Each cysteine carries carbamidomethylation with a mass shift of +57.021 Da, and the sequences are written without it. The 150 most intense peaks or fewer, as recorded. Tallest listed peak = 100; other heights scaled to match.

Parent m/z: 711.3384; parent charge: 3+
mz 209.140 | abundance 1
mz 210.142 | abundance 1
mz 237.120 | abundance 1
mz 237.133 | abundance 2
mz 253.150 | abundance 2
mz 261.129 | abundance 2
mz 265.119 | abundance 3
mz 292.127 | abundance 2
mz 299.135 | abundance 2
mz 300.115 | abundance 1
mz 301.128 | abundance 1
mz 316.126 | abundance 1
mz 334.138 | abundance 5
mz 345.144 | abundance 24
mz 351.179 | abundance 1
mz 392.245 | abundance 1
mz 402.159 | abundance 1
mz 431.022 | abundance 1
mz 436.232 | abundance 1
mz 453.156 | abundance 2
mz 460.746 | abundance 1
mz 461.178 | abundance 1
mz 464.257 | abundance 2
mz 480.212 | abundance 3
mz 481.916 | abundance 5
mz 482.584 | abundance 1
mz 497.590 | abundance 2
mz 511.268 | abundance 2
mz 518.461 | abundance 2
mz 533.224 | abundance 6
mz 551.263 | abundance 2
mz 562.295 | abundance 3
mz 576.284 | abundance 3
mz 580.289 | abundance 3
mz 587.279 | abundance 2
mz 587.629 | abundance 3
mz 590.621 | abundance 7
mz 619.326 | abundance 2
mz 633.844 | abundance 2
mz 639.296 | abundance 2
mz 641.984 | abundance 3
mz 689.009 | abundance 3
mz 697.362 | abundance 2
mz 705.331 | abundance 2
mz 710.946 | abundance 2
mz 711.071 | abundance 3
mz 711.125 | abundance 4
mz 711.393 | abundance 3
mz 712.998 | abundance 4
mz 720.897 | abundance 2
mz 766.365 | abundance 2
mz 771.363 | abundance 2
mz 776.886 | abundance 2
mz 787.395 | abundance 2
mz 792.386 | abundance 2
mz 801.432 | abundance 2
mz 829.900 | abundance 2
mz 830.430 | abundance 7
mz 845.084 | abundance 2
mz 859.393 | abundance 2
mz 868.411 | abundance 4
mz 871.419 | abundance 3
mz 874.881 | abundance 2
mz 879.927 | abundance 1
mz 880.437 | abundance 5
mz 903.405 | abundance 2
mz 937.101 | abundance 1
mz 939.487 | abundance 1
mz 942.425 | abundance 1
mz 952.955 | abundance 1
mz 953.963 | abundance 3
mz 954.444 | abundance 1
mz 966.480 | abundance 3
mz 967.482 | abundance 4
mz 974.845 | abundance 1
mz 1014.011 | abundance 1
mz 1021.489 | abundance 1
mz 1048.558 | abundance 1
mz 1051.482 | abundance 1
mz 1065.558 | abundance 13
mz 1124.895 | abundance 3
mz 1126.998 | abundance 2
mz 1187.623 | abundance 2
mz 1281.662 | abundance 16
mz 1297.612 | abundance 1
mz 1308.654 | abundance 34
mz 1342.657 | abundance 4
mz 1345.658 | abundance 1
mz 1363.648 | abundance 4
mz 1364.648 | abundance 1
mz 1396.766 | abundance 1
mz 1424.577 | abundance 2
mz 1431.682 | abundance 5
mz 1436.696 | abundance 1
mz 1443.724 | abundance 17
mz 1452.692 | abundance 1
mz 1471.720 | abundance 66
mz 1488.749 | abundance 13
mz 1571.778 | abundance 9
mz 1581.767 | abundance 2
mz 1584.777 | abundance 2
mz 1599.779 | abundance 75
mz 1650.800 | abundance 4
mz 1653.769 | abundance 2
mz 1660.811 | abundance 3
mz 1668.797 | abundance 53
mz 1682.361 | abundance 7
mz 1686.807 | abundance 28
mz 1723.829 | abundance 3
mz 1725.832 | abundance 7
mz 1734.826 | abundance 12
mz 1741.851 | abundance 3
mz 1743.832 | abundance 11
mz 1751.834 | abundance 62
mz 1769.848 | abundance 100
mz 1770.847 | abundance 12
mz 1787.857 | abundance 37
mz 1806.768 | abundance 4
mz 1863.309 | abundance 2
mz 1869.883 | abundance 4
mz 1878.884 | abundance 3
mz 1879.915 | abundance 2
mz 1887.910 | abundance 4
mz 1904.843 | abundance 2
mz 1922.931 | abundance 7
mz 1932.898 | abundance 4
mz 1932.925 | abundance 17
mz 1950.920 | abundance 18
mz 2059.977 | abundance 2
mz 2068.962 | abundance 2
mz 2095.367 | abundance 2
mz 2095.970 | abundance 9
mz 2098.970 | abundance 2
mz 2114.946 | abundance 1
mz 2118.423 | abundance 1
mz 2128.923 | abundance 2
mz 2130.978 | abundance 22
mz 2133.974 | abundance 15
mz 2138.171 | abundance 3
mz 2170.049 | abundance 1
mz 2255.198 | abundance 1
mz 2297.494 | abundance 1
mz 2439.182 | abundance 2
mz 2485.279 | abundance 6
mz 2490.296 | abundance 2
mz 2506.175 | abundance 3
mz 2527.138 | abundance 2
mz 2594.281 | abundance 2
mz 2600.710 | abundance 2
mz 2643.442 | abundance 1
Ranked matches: {"HVNIDHLHVGWYQSTYY": "80%"}
Precursor neutral mass: 2130.993 Da
Fragment annotation: 209.140: a2 | 237.120: int(TY-CO) | 237.133: b2 | 265.119: int(TY) | 292.127: int(YQ) | 345.144: y2 | 351.179: b3 | 464.257: b4 | 533.224: y4 | 705.331: precursor-H2O+++ | 966.480: b8 | 967.482: b8 isotope | 1065.558: b9 | 1308.654: b11 | 1443.724: a12 | 1471.720: b12 | 1571.778: a13 | 1581.767: b13-H2O | 1599.779: b13 | 1668.797: b14-H2O | 1686.807: b14 | 1769.848: b15-H2O | 1770.847: b15-H2O isotope | 1787.857: b15 | 1922.931: a16 | 1932.925: b16-H2O | 1950.920: b16

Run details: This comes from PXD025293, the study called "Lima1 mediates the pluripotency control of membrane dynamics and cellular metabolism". Taxon: Mus musculus. The study examines the role of Lima1 in mouse embryos and pluripotent stem cells, including its control by the naive pluripotency circuit and its function in membrane blebbing and mitochondrial energetics. This proteomics dataset identifies potential Lima1 interactors by proximity-dependent biotinylation followed by enrichment of biotinylated peptides. The sample was digested using trypsin. For these measurements the instrument was timsTOF Pro. Peaks come from MaxQuant's processed lists, in which most multiply charged fragments are given as 1+.